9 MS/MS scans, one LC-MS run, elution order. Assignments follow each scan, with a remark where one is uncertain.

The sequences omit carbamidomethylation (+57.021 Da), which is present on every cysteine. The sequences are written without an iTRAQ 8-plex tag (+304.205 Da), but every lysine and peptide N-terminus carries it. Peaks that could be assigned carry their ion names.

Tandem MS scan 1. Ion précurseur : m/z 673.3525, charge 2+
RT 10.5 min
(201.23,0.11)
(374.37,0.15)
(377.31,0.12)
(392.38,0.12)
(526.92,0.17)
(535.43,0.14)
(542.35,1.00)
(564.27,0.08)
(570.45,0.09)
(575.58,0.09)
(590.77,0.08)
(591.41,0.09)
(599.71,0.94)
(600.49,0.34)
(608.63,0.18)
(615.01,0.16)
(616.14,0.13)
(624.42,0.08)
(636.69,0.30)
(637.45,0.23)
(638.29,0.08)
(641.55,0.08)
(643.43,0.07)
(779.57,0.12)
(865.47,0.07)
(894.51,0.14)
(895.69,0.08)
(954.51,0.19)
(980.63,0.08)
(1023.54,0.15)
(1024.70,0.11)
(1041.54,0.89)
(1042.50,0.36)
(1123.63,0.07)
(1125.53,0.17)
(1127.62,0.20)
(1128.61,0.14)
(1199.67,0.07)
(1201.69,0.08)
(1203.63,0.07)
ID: unidentified

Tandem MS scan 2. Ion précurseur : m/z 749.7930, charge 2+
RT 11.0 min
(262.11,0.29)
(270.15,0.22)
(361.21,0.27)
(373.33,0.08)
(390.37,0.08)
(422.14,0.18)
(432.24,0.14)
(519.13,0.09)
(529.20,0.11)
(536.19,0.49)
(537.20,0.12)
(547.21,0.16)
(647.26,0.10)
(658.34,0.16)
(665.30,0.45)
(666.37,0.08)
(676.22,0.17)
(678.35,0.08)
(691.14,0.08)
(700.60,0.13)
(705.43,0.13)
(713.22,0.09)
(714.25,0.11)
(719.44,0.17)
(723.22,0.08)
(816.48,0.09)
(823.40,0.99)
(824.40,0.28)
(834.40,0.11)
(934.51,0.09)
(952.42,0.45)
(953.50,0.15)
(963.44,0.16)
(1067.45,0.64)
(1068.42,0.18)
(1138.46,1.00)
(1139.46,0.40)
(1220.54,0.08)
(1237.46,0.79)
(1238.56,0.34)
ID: unidentified

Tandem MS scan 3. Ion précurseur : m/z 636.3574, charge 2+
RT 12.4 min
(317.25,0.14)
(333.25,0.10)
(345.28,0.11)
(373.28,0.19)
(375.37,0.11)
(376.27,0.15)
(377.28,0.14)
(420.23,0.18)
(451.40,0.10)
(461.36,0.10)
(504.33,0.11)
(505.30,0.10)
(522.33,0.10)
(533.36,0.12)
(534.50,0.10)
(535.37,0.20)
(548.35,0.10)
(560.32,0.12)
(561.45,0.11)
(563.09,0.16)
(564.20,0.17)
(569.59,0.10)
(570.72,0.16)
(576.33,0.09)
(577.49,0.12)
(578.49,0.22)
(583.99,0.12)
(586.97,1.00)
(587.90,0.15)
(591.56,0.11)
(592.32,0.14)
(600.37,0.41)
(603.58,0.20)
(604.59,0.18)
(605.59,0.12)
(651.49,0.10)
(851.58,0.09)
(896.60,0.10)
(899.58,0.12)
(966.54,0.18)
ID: no reliable match

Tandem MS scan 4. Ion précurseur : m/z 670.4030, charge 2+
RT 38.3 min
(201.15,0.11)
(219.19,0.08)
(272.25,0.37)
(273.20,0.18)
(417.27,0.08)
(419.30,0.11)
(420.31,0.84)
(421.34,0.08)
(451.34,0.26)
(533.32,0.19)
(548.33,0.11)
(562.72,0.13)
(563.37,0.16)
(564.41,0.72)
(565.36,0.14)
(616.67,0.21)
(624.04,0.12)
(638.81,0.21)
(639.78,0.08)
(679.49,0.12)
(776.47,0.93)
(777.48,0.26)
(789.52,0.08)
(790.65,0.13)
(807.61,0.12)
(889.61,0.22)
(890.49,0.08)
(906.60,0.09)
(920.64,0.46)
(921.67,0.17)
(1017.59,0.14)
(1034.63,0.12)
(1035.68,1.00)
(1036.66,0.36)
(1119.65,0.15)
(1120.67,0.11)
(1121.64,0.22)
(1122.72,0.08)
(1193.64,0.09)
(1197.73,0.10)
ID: unknown

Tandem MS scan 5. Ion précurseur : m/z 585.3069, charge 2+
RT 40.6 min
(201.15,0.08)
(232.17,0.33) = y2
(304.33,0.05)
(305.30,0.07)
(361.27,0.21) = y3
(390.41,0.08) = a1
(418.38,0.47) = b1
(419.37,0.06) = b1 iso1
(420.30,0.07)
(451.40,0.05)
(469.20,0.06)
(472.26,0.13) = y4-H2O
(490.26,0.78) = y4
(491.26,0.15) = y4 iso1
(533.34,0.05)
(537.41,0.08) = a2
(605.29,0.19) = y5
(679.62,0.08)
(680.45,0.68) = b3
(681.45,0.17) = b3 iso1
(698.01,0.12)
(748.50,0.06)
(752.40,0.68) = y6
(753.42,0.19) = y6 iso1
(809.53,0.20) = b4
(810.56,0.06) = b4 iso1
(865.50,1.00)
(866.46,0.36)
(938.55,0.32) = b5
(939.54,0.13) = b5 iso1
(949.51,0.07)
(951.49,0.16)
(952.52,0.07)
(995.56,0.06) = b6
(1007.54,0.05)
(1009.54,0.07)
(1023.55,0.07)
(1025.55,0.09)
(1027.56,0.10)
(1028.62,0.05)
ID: LFDEEGR, probability 0.95
Chemical formula: C44[13C]7H80N13[15N]O17 | Matched intensity: 64% | Cleavages seen: 6 of 6 | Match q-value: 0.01

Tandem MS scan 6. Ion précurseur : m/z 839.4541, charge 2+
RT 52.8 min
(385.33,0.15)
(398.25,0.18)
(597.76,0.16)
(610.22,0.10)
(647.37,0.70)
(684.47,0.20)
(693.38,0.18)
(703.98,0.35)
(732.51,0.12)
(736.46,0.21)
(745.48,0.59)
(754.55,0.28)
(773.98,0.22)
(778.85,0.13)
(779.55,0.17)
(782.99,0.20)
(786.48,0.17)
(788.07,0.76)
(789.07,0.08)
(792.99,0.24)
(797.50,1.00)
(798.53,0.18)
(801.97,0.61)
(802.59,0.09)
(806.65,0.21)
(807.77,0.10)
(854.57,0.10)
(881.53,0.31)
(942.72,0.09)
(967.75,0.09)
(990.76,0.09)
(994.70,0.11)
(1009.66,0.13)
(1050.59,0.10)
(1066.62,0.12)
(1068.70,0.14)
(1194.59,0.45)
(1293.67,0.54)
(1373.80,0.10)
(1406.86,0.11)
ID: not identified

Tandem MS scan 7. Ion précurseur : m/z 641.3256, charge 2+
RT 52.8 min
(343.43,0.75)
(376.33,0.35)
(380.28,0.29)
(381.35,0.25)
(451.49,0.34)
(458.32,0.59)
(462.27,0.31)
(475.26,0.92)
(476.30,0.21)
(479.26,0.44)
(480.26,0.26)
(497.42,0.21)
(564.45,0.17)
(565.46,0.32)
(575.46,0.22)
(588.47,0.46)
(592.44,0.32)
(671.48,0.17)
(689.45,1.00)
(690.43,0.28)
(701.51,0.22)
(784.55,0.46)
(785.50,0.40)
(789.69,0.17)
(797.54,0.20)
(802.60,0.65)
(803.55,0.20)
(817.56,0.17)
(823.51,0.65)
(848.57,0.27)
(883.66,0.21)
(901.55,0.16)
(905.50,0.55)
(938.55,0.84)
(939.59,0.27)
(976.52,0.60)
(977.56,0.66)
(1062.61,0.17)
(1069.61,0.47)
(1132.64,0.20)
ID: unidentified

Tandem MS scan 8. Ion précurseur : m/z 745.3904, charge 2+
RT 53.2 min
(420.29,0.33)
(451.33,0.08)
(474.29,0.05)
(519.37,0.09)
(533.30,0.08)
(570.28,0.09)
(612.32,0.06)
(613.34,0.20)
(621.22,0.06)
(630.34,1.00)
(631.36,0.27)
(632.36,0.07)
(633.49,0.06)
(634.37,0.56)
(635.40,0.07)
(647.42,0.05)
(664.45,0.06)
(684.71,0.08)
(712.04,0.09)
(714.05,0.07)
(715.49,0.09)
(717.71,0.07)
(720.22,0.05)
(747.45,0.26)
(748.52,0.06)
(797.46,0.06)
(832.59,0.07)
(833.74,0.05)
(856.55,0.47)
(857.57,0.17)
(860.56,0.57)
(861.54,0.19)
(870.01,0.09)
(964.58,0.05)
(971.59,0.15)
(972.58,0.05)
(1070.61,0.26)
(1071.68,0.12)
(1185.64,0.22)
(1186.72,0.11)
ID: unknown

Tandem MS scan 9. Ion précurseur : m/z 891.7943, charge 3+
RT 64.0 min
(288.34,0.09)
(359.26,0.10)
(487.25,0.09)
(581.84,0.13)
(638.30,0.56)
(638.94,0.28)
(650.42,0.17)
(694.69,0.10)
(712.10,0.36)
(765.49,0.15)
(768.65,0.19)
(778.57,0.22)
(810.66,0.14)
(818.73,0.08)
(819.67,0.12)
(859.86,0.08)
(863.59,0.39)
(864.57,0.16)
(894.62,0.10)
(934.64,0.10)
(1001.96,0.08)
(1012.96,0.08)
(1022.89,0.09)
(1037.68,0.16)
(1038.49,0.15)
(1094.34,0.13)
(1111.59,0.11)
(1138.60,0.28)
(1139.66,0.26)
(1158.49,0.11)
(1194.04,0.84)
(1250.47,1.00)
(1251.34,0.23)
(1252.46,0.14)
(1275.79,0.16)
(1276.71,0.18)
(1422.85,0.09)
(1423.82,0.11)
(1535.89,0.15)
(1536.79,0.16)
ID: unidentified

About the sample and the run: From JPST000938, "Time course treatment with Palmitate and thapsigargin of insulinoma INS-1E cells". Sampled organism(s): Rattus rattus. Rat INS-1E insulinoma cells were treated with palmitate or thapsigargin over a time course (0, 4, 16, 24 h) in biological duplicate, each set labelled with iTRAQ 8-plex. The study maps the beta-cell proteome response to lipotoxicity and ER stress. The peptides result from digestion with trypsin. Fragmentation by CID; spectra measured on LTQ Orbitrap Velos. Fragment m/z values are accurate only to about 0.5.